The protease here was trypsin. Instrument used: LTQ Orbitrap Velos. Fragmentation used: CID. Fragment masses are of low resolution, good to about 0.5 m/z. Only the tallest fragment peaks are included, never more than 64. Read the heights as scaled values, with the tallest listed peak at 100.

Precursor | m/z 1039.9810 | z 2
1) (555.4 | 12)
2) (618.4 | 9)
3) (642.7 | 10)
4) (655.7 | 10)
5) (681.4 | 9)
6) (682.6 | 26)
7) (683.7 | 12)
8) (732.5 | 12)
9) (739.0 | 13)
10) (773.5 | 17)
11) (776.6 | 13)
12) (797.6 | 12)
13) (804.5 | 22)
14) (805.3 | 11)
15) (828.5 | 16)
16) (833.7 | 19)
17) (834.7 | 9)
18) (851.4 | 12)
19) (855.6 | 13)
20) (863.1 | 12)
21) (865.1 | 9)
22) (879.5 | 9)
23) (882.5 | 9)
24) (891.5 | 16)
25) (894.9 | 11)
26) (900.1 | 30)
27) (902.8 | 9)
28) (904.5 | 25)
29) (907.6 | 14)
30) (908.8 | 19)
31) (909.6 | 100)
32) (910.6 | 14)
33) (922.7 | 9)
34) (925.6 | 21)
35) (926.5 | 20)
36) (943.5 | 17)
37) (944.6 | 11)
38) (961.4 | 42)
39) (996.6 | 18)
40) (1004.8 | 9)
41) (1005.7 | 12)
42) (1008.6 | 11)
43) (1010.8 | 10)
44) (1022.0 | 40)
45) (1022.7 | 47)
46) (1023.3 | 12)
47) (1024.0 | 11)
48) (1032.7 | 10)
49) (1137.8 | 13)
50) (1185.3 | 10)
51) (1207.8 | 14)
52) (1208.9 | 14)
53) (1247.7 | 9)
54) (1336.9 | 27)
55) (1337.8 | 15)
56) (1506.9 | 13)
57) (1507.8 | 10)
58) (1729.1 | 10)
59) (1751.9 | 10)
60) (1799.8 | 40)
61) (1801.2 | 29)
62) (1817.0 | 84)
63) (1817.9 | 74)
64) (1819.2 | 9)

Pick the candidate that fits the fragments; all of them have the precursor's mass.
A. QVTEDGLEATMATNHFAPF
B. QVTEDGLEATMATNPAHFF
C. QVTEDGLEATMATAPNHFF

Candidate A.

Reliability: very high
Interpreted peaks:
555.4 → b5-H2O
618.4 → y5
732.5 → y6
833.7 → y7
834.7 → y7 M+1
855.6 → b8-NH3
904.5 → y8
925.6 → b9-H2O
943.5 → b9
944.6 → b9 M+1
1207.8 → y11
1336.9 → y12
1337.8 → y12 M+1
1506.9 → y14
1507.8 → y14 M+1
1817.0 → b17
1817.9 → b17 M+1